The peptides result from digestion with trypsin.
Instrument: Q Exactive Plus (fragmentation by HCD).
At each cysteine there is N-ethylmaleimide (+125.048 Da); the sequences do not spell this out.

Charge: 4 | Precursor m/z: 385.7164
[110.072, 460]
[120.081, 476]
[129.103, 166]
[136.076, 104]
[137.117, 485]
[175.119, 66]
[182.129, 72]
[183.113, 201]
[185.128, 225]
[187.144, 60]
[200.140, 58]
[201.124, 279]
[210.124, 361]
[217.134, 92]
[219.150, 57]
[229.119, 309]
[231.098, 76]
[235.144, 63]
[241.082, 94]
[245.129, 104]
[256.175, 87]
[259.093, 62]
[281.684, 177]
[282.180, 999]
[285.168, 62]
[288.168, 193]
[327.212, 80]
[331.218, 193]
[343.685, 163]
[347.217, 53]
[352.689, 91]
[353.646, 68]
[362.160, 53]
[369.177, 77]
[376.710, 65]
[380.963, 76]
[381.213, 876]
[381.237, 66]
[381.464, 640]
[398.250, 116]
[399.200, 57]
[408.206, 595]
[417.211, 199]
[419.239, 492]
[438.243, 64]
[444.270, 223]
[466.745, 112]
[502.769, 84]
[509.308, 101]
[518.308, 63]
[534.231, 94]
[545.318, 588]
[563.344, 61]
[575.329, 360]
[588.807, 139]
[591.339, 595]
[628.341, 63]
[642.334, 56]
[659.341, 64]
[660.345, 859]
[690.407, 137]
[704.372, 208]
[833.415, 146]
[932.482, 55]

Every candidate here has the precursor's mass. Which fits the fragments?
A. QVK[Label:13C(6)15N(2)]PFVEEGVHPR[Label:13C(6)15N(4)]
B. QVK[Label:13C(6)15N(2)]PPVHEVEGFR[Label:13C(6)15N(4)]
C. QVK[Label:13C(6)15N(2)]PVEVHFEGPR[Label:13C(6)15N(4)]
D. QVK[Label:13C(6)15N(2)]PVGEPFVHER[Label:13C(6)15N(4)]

A. Match counts for b and y ions: 15 for A, 3 for B, 4 for C and 4 for D.

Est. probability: 99%
Marked peaks:
282.180	y2
381.213	prec-H2O^4
381.464	prec-NH3^4
408.206	y7-H2O^2
591.339	b5-NH3
419.239	y3
120.081	imm. F
110.072	imm. H
210.124	y3^2
575.329	y5
229.119	int VE
201.124	int VE-CO
185.128	y1
444.270	b4-NH3
704.372	y6
417.211	y7^2
288.168	y5^2
343.685	y6-H2O^2
833.415	y7
588.807	y10^2
690.407	b6-NH3
466.745	y8^2
245.129	int PF
241.082	int EE-H2O
217.134	int PF-CO
352.689	y6^2
502.769	b9-H2O^2
231.098	int EE-CO
381.237	int K[Label:13C(6)15N(2)]PF
438.243	y11^3
518.308	y4
259.093	int EE
200.140	a2
932.482	y8
347.217	b3-NH3